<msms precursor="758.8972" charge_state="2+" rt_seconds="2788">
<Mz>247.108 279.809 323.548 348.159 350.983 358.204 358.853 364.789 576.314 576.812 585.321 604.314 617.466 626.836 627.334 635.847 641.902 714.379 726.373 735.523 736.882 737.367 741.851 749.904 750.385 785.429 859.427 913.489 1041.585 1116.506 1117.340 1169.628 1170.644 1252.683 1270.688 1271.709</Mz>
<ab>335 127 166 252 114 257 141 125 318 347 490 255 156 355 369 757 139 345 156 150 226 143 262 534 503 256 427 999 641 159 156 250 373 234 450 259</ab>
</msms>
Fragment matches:
- 913.489: b9
- 635.847: b12++
- 1041.585: b10
- 749.904: precursor-H2O++
- 750.385: precursor-NH3++
- 585.321: b11++
- 1270.688: b12
- 627.334: b12-NH3++
- 626.836: b12-H2O++
- 576.812: b11-NH3++
- 714.379: b7
- 247.108: y2
- 576.314: b11-H2O++
- 1271.709: y11
- 785.429: b8
- 604.314: y5
- 348.159: y3
- 1169.628: b11
- 1252.683: b12-H2O
Putative IDs: {"SASQLARAQKQTPM": "99%"}
Chemical formula: C62H109N21O21S
Error: -1.9 ppm
Backbone bonds with an ion: 7 of 13
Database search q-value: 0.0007
Protein match: Heterochromatin protein 1-binding protein 3 (HP1BP3, Q5SSJ5)
Residues: 140-153
Observed mass: 1515.780 Da
Order not fixed by the main ion series: S1-S3, Q4-R7, P13-M14

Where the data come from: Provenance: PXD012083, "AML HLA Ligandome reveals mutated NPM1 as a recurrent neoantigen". The origin of the sample is Homo sapiens. Digestion protocol: none (no protease). Fragment ions were generated by CID.